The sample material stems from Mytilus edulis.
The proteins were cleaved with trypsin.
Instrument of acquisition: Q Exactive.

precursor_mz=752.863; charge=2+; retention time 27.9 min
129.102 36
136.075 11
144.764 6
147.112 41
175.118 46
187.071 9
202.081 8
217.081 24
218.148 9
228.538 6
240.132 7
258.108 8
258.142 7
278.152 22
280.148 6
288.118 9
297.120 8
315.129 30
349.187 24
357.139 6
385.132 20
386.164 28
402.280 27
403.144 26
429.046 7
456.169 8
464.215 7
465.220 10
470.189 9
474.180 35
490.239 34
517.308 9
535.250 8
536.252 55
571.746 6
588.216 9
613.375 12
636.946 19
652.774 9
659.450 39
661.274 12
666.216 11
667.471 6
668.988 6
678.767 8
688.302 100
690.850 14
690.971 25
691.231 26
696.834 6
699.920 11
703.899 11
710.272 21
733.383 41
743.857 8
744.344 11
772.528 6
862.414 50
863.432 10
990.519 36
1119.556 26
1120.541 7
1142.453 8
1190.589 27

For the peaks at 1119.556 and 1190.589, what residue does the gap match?
The peaks are 71.033 apart, matching alanine (A) with residue mass 71.037.

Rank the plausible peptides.
(+42.01)-ASNAEKESEDVKR
Confidence: 0.99
Competing matches: nothing close

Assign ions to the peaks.
175.118 [y1], 297.120 [b3-18], 315.129 [b3], 386.164 [b4], 402.280 [y3], 517.308 [y4], 733.383 [y6], 743.857 [precursor-18(2+)], 744.344 [precursor-17(2+)], 862.414 [y7], 990.519 [y8], 1119.556 [y9], 1190.589 [y10]

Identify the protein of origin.
Tryptophan--tRNA ligase, cytoplasmic (MEDL_639, A0A8S3PQD7), residues 2 to 14.

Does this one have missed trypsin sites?
It contains 2, located after K6 and K12.

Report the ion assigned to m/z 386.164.
The signal at m/z 386.164 is annotated b4: the first 4 residues (ASNA), charge 1+.

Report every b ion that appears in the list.
b3 and b4.